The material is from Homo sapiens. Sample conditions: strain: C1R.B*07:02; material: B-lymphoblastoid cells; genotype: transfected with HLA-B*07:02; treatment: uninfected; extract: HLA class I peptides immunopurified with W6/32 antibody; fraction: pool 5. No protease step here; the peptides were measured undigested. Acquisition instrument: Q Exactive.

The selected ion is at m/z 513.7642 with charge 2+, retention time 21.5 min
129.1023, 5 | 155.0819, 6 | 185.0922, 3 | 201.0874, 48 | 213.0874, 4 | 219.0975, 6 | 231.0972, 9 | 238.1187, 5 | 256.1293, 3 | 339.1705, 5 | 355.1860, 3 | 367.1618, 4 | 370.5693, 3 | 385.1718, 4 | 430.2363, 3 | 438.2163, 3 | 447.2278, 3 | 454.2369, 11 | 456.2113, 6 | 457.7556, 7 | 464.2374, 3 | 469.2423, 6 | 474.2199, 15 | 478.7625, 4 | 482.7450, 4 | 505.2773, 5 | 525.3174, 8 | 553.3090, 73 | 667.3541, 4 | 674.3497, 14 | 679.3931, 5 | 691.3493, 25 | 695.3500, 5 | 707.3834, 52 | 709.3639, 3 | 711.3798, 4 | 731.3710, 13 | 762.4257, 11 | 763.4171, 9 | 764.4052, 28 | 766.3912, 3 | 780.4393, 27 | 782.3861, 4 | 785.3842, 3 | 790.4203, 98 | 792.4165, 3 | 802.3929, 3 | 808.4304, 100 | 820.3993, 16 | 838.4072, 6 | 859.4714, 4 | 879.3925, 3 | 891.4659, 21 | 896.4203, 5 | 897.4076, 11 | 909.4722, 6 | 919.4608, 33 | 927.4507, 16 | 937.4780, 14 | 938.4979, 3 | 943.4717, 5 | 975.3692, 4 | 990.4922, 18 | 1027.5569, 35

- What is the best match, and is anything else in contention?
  {"VPRAEPGTEA": "99%"}

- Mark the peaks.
  219.0975 (y2) | 474.2199 (y5) | 927.4507 (y9) | 553.3090 (b5) | 707.3834 (b7) | 808.4304 (b8) | 937.4780 (b9) | 469.2423 (b9^2) | 201.0874 (y2-18) | 456.2113 (y5-18) | 790.4203 (b8-18) | 919.4608 (b9-18) | 525.3174 (a5) | 679.3931 (a7) | 780.4393 (a8) | 155.0819 (internal PG) | 213.0874 (internal TE-18) | 231.0972 (internal TE) | 238.1187 (internal PGT-18) | 256.1293 (internal PGT) | 385.1718 (internal EPGT)

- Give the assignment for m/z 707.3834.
  Ion b7 is the peak at m/z 707.3834: the first 7 residues (VPRAEPG), charge 1+.

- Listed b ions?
  b5, b7, b8 and b9.

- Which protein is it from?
  Solute carrier family 45 member 3 (SLC45A3, Q96JT2), residues 304 to 313.